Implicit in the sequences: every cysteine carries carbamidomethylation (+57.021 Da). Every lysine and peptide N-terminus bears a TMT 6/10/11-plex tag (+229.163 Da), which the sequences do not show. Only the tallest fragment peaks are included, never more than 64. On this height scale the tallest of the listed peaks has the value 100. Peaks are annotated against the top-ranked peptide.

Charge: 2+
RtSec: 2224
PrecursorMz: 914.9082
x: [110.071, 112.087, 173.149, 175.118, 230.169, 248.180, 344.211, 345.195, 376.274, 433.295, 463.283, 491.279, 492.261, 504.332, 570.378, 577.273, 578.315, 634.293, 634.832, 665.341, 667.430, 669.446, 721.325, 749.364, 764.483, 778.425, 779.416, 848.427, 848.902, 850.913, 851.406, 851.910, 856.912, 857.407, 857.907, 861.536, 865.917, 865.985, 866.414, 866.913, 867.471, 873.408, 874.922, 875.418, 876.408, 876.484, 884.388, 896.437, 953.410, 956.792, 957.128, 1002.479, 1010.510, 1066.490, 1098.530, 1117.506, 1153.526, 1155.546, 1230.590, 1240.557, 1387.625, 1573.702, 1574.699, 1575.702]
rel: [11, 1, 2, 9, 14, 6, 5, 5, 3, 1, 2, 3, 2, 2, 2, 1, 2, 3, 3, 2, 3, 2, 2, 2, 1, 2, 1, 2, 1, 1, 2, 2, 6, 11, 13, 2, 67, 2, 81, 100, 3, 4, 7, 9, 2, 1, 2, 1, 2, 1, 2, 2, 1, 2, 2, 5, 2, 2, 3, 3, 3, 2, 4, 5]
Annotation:
prec-H3PO4^2 2nd isotope: 866.913
prec-H3PO4^2 isotope: 866.414
prec-H3PO4^2: 865.917
intact tag: 230.169
y1: 175.118
b1: 344.211
y12-H3PO4: 1240.557
y13-H3PO4: 1387.625
b2: 491.279
y6: 634.293
y9-H3PO4: 953.410
y8: 884.388
y7: 721.325
y11-H3PO4: 1153.526
b4: 665.341
y10-H3PO4: 1066.490
a2: 463.283
b3: 578.315
b5: 778.425
y5: 577.273
imm R-NH3: 112.087
b7-H3PO4: 1010.510
Best match: NFSSLS(ph)YSGPSMSR (high, 99%)
Mods: phosphorylation on S6; Molecular formula: C72[13C]4H119N19[15N]O28PS; Mass error: -2.6 ppm; Backbone bonds with an ion: 10 of 13

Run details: The analysed material came from Danio rerio. Sample details: material: liver; extract: IMAC phosphopeptide enrichment; tmt mix: wild type and elovl6 knockout livers. Proteins were digested with trypsin. Fragment spectra were generated by HCD and measured on Q Exactive Plus.